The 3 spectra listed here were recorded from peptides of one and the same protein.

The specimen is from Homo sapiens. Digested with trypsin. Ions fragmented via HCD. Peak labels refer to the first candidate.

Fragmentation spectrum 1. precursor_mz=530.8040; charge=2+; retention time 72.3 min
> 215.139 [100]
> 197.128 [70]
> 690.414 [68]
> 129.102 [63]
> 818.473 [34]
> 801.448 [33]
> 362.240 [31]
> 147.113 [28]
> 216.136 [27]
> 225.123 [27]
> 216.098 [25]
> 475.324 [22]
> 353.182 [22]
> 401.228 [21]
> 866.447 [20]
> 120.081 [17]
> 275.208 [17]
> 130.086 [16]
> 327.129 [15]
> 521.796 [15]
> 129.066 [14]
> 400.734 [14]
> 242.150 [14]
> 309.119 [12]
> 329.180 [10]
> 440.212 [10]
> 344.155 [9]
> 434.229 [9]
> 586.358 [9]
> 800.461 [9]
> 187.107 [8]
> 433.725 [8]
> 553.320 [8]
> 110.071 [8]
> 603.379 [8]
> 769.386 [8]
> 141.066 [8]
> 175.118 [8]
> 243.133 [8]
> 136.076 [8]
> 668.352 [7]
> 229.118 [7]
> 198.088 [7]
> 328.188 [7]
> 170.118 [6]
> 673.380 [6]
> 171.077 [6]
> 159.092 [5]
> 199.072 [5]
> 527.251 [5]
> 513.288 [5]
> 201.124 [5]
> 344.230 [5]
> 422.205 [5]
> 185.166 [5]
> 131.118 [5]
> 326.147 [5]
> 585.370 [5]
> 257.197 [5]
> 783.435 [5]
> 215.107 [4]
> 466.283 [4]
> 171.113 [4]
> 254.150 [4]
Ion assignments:
| m/z | ion |
|---|---|
| 147.113 | y1 |
| 275.208 | y2 |
| 362.240 | y3 |
| 475.324 | y4 |
| 603.379 | y5 |
| 690.414 | y6 |
| 818.473 | y7 |
| 466.283 | y8 2+ |
| 243.133 | b2 |
| 129.102 | y1-H2O |
| 130.086 | y1-NH3 |
| 257.197 | y2-H2O |
| 344.230 | y3-H2O |
| 585.370 | y5-H2O |
| 586.358 | y5-NH3 |
| 800.461 | y7-H2O |
| 801.448 | y7-NH3 |
| 400.734 | y7-H2O 2+ |
| 401.228 | y7-NH3 2+ |
| 225.123 | b2-H2O |
| 353.182 | b3-H2O |
| 440.212 | b4-H2O |
| 215.139 | a2 |
| 521.796 | precursor-H2O 2+ |
| 198.088 | int QS-H2O |
| 201.124 | int LS |
| 216.098 | int QS |
| 216.136 | int SK |
| 242.150 | int LQ |
| 326.147 | int QSQ-H2O |
| 329.180 | int LQS |
| 344.155 | int QSQ |
Proposed sequence: ELQSQLSKK, probability 99%

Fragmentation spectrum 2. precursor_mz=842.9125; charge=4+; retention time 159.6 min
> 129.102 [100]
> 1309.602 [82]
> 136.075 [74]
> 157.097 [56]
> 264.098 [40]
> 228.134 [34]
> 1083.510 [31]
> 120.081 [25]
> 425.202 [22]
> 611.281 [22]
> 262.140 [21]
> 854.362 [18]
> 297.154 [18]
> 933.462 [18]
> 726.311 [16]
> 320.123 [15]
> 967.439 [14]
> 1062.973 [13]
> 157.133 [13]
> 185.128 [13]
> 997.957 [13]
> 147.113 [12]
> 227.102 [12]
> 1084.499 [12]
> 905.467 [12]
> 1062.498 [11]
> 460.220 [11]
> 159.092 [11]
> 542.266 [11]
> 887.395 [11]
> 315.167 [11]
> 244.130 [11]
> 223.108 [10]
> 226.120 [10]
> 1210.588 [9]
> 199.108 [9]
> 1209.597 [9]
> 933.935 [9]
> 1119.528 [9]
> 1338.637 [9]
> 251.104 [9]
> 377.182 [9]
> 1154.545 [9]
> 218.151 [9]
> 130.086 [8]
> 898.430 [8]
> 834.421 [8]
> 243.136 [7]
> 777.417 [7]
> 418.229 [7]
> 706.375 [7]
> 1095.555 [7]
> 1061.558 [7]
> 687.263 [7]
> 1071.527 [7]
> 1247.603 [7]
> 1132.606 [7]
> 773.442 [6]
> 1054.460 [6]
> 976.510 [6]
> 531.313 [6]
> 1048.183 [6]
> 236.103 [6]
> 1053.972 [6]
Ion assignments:
| m/z | ion |
|---|---|
| 147.113 | y1 |
| 262.140 | y2 |
| 425.202 | y3 |
| 611.281 | y4 |
| 726.311 | y5 |
| 854.362 | y6 |
| 967.439 | y7 |
| 1095.555 | y8 |
| 1209.597 | y9 |
| 1338.637 | y10 |
| 997.957 | y16 2+ |
| 1062.498 | y17 2+ |
| 1154.545 | y19 2+ |
| 1071.527 | y27 3+ |
| 157.097 | b1 |
| 228.134 | b2 |
| 315.167 | b3 |
| 834.421 | b7 |
| 1061.558 | b9 |
| 1132.606 | b10 |
| 130.086 | y1-NH3 |
| 244.130 | y2-H2O |
| 1053.972 | y17-NH3 2+ |
| 297.154 | b3-H2O |
| 460.220 | b4-H2O |
| 129.102 | a1 |
| 157.133 | int AL-CO |
| 185.128 | int AL |
| 223.108 | int SY-CO |
| 243.136 | int LE |
| 251.104 | int SY |
| 136.075 | imm(Y) |
| 159.092 | imm(W) |
Proposed sequence: [+43.0058]-LASYLDKVQALEEANNDLENKIQDWYDK, probability 85%

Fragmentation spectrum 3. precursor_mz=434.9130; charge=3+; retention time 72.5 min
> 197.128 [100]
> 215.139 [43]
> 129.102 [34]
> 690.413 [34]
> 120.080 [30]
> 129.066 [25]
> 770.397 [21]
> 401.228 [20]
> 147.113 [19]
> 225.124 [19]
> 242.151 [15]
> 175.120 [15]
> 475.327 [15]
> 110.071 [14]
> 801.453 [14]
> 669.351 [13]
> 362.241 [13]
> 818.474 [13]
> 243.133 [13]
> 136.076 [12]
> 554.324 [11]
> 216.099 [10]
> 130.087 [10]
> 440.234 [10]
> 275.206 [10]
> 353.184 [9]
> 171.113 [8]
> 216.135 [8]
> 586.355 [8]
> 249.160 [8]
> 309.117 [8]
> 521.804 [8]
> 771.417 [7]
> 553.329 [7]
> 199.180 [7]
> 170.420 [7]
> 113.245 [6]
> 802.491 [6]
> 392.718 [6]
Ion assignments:
| m/z | ion |
|---|---|
| 147.113 | y1 |
| 275.206 | y2 |
| 362.241 | y3 |
| 475.327 | y4 |
| 690.413 | y6 |
| 818.474 | y7 |
| 243.133 | b2 |
| 129.102 | y1-H2O |
| 130.087 | y1-NH3 |
| 586.355 | y5-NH3 |
| 801.453 | y7-NH3 |
| 401.228 | y7-NH3 2+ |
| 521.804 | y9-H2O 2+ |
| 225.124 | b2-H2O |
| 215.139 | a2 |
Proposed sequence: EIELQSQLSKK, probability 99%

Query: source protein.
Keratin, type I cytoskeletal 9 (KRT9, P35527).

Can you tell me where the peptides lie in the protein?
LASYLDKVQALEEANNDLENKIQDWYDK (164-191), EIELQSQLSKK (381-391), ELQSQLSKK (383-391).

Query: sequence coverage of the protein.
39 of 623 residues (6%).